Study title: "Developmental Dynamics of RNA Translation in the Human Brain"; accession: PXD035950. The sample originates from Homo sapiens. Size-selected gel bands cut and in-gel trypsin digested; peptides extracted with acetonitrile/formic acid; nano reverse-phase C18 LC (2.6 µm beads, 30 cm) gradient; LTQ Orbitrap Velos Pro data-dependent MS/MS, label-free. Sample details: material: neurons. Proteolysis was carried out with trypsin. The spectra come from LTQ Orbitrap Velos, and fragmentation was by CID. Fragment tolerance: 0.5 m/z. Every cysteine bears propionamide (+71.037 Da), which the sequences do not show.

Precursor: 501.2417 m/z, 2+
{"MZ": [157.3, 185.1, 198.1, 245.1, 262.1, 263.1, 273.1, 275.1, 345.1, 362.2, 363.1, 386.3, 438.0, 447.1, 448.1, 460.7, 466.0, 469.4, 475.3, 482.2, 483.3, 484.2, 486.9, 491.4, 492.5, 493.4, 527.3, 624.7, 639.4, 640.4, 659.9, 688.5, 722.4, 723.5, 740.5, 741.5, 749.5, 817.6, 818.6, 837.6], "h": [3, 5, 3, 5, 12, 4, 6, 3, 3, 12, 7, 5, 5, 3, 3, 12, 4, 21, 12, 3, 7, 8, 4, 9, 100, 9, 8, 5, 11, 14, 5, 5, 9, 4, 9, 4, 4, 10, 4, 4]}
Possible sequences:
1) M(+15.99)NTFPTFK | fair
Observed mass: 1000.469 Da
Peak labels: b2 = 262.1 | y4-NH3 = 475.3 | y5 = 639.4 | y6 = 740.5 | y6-H2O = 722.4 | b2-NH3 = 245.1 | y6 isotope = 741.5 | b3-H2O = 345.1